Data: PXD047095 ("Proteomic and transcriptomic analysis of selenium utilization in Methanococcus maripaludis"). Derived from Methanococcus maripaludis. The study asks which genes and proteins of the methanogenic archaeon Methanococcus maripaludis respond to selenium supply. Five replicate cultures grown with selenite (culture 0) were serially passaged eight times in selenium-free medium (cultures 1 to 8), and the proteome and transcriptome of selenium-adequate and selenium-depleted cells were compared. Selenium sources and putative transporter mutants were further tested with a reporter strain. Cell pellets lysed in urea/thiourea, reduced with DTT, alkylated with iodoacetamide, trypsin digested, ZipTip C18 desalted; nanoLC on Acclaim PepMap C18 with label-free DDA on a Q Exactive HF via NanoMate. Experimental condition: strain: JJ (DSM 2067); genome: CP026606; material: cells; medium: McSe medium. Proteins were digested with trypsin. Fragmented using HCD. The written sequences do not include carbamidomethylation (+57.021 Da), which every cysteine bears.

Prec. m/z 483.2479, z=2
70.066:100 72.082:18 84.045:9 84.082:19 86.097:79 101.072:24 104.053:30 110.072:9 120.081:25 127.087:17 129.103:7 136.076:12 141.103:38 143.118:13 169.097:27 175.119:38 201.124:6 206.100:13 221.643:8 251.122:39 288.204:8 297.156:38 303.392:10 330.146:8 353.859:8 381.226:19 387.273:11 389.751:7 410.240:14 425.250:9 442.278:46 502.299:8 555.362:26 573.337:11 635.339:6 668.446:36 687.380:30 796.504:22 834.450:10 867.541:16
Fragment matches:
y1 +R	175.119
y2 +I	288.204
y3 +V	387.273
y4 +D	502.299
y5 +A	573.337
y6 +N	687.380
y7 +F	834.450
a2	251.122
immonium V	72.082
immonium L/I	86.097
immonium M	104.053
immonium F	120.081
Leading candidate: MFNADVIR (99%)
Modifications: none
Molecular formula: C42H68N12O12S
Calculated monoisotopic mass: 964.4800 Da
Share of listed intensity explained: 35%
Organism: Methanococcus maripaludis
Precursor neutral mass: 964.481 Da
Termini: one end was not made by the enzyme
Stretches of unproven order: none